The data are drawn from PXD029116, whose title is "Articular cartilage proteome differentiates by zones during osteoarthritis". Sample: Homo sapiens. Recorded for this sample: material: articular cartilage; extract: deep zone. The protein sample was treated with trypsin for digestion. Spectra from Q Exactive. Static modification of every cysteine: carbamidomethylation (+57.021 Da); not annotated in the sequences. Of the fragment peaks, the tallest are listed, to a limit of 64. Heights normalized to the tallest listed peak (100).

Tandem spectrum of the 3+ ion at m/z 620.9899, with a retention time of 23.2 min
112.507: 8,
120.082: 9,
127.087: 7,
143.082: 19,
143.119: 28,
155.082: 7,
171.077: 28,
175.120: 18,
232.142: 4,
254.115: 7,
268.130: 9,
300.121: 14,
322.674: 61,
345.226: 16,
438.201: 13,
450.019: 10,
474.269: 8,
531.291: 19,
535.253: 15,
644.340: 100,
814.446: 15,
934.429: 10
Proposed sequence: GIP[+15.9949]GPP[+15.9949]GPP[+15.9949]GTAGLP[+15.9949]GELGR 0.30
Neutral mass: 1859.948 Da
Peak labels: 644.340 y6, 322.674 y6^2+, 143.119 a2, 171.077 internal P[+15.9949]G, 531.291 y5, 143.082 internal P[+15.9949]G-CO, 175.120 y1, 345.226 y3, 535.253 internal P[+15.9949]GPP[+15.9949]GP, 814.446 y8, 300.121 internal P[+15.9949]GE, 438.201 internal P[+15.9949]GPP[+15.9949]G, 268.130 internal P[+15.9949]GP, 474.269 y4, 155.082 internal GP, 127.087 internal GP-CO, 232.142 y2